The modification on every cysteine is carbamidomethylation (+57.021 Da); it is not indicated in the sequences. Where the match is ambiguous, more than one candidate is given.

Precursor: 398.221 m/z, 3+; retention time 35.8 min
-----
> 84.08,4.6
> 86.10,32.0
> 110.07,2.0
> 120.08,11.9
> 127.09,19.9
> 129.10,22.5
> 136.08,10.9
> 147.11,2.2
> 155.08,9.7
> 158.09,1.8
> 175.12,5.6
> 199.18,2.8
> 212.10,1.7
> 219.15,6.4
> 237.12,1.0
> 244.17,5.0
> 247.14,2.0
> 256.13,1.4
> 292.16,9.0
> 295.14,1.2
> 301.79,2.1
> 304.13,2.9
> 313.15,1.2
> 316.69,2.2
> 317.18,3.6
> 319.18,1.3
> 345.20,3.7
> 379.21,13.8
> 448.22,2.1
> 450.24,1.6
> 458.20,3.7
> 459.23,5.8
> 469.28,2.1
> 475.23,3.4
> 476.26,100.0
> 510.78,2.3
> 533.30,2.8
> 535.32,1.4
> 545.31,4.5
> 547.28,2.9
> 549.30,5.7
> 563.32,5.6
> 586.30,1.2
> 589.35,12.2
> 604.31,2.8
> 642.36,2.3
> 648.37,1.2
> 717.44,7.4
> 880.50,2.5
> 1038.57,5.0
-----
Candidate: GPGTYKIPGFR
Certainty: very strong
Runners-up: none in contention
Modified residues: none
Intensity explained: 75%
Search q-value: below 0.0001
Protein: xanthine dehydrogenase (SMACR_04084, A0A8S8ZLZ7)
Residues: 1254-1264
Organism: Sordaria macrospora
Neutral mass: 1191.641 Da
Residues whose order the peaks leave open: G1-P2, G9-F10
Marked peaks: immonium K-NH3 at 84.08, immonium L/I at 86.10, immonium F at 120.08, a2 at 127.09, immonium Y at 136.08, b2 at 155.08, y1-NH3 at 158.09, y1 at 175.12, b3 at 212.10, internal PGT at 256.13, internal YK at 292.16, b4-H2O at 295.14, b4 at 313.15, y3 at 379.21, b5-H2O at 458.20, y4-NH3 at 459.23, y4 at 476.26, y9-H2O^2 at 510.78, internal PGTYK at 547.28, b6-H2O at 586.30, y5 at 589.35, b6 at 604.31, y6 at 717.44, y7 at 880.50, y9 at 1038.57

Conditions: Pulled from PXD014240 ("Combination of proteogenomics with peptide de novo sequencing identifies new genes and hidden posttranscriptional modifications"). The sample is from Sordaria macrospora. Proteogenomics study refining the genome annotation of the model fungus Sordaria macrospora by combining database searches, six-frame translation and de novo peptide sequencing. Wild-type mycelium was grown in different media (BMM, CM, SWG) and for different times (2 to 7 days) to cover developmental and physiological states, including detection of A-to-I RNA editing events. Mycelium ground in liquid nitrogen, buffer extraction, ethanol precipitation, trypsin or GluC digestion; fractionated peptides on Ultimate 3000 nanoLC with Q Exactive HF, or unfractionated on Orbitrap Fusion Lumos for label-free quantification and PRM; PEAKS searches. Recorded for this sample: strain: R19027 (wild type); genotype: wild type; genome: PRJNA391581; material: mycelium; time: 7 days; medium: BMM liquid medium; method: trypsin digestion, pH 8. Proteolytic enzyme: trypsin.